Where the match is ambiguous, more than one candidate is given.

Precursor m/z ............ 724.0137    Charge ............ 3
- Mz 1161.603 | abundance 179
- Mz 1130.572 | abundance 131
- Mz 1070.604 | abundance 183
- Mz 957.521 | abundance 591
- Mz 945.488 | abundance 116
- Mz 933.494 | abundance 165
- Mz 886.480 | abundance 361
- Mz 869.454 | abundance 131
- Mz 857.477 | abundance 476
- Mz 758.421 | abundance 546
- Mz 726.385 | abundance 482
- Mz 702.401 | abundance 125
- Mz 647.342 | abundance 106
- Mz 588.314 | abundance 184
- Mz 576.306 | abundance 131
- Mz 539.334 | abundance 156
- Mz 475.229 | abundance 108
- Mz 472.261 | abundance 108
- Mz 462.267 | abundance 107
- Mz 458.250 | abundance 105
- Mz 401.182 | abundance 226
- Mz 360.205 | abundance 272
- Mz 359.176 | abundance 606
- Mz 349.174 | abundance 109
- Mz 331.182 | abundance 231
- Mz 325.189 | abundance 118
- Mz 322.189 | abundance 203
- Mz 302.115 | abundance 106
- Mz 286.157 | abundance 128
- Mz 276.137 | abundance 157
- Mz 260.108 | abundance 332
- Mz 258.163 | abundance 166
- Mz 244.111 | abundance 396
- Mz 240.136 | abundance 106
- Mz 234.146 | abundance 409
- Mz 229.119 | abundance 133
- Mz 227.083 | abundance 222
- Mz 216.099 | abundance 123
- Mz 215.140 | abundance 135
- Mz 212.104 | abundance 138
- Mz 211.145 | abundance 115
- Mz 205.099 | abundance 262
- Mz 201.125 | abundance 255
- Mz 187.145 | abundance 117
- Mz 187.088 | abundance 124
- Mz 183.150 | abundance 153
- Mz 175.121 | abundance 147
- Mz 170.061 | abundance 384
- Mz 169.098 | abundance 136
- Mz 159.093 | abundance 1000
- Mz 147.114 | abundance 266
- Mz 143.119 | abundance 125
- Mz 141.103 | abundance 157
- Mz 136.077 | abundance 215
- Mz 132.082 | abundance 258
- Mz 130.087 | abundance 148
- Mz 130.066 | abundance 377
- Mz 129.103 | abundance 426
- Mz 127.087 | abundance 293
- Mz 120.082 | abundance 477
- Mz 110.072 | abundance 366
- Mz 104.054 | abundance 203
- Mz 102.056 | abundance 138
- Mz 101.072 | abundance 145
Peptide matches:
- WGIENEGDFHQPLANLDSK [0.90]
Error: +3.0 ppm
Explained intensity: 30%
From protein: Uncharacterized protein (CAALFM_C205980CA, A0A1D8PHJ4)
Species: Candida albicans
Observed mass: 2169.019 Da
Order taken from the database: W1-G2, I3-Q11, P12-L13, N15-L16
Annotation:
  101.072 immonium Q
  102.056 immonium E
  110.072 immonium H
  120.082 immonium F
  129.103 y(1)-H2O
  130.087 y(1)-NH3
  147.114 y(1)
  159.093 immonium W
  234.146 y(2)
  244.111 b(2)
  349.174 y(3)
  576.306 y(5)
  647.342 y(6)
  857.477 y(8)

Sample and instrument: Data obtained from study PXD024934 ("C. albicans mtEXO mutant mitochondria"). Sample organism: Candida albicans. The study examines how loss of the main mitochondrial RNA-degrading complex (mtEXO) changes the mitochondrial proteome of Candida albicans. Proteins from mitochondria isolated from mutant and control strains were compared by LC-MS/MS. Isolated mitochondria; filter-aided sample preparation with trypsin digestion on 30 kDa spin filters; LC-MS/MS on an LTQ Orbitrap Elite. Experimental condition: material: isolated mitochondria; extract: FASP trypsin digest. Digestion: trypsin. MS instrument: LTQ Orbitrap Elite | fragmentation: HCD.